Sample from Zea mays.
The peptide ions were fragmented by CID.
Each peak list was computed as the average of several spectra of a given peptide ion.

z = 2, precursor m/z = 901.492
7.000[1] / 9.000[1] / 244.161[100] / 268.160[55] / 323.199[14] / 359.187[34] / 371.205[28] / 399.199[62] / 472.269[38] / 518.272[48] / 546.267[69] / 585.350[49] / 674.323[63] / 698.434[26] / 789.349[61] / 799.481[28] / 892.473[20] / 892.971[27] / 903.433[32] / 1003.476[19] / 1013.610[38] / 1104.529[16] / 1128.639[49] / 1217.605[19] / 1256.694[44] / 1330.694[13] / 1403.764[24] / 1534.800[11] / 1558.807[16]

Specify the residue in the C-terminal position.
Lysine, symbol K.

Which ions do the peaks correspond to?
y2 = 244.161; y3 = 359.187; y4 = 472.269; y5 = 585.350; y6 = 698.434; y7 = 799.481; y9 = 1013.610; y10 = 1128.639; y11 = 1256.694; y12 = 1403.764; y13 = 1534.800; b3 = 268.160; b4 = 399.199; b5 = 546.267; b6 = 674.323; b7 = 789.349; b9 = 1003.476; b10 = 1104.529; b11 = 1217.605; b12 = 1330.694; b14 = 1558.807; a4 = 371.205; a5 = 518.272; parent-H2O(2+) = 892.473; parent-NH3(2+) = 892.971

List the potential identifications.
PGIMFQDITTLLLDPK (prob. 99%)